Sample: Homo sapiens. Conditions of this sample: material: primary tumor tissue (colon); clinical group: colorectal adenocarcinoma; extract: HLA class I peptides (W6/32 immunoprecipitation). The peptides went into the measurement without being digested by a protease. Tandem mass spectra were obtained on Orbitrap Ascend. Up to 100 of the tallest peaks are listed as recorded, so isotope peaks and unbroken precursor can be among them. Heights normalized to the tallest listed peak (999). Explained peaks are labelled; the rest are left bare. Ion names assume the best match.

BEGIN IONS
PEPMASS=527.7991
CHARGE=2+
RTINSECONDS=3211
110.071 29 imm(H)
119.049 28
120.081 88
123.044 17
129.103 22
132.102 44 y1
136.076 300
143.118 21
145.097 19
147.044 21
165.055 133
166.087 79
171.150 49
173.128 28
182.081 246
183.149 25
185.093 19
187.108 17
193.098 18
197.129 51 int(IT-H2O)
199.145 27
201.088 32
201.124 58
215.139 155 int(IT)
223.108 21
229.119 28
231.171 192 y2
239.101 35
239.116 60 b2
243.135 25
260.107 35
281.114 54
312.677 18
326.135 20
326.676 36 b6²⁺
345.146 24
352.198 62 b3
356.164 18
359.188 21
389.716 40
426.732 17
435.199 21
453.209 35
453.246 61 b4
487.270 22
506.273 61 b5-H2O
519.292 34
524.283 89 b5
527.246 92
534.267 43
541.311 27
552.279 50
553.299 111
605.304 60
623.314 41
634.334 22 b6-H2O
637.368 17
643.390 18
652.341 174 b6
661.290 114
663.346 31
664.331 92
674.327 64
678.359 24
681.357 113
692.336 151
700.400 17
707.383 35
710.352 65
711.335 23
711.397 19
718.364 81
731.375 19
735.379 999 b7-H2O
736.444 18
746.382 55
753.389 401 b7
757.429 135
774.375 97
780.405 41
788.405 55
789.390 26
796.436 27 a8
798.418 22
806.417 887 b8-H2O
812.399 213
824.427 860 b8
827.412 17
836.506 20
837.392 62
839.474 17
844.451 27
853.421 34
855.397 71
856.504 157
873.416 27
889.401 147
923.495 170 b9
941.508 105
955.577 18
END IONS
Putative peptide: THITAQTAVL - secure
PTMs: none
Error: +1.7 ppm
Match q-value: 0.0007
Precursor neutral mass: 1053.584 Da
Order not fixed by the main ion series: T1-H2